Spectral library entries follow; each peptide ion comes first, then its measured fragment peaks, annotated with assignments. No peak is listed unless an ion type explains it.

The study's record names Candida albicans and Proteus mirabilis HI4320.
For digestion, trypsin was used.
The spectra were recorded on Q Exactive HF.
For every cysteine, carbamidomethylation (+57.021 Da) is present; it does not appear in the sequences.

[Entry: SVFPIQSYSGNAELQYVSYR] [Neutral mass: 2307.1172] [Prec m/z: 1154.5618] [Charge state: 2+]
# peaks
* 120.08 -> 100 (Imm-F)
* 136.08 -> 84 (Imm-Y)
* 159.11 -> 43 (a2)
* 175.12 -> 85 (y1)
* 187.11 -> 50 (b2)
* 339.20 -> 97 (int(PIQ))
* 425.21 -> 48 (y3)
* 426.23 -> 37 (int(PIQS))
* 431.23 -> 22 (b4)
* 524.28 -> 29 (y4)
* 687.35 -> 39 (y5)
* 815.40 -> 25 (y6)
* 928.49 -> 29 (y7)
* 1057.53 -> 48 (y8)
* 1299.63 -> 35 (y11)
* 1386.65 -> 60 (y12)
* 1549.74 -> 23 (y13)
* 1636.74 -> 50 (y14)
Chance of being right: 99%

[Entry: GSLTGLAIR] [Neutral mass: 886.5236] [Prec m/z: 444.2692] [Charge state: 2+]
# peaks
* 143.12 -> 7 (int(GL-CO))
* 145.06 -> 7 (b2)
* 157.13 -> 9 (int(LA-CO))
* 158.09 -> 11 (y1-NH3)
* 171.11 -> 7 (int(GL))
* 175.12 -> 49 (y1)
* 185.13 -> 10 (int(LA))
* 187.14 -> 10 (int(LT-CO))
* 215.14 -> 11 (int(LT))
* 240.13 -> 23 (b3-H2O)
* 242.15 -> 16 (int(GLA))
* 271.18 -> 17 (y2-NH3)
* 272.16 -> 11 (int(LTG))
* 288.20 -> 8 (y2)
* 342.21 -> 8 (y3-NH3)
* 343.20 -> 10 (int(TGLA))
* 359.24 -> 26 (y3)
* 472.32 -> 20 (y4)
* 529.35 -> 94 (y5)
* 630.39 -> 100 (y6)
* 743.48 -> 12 (y7)
Chance of being right: 99%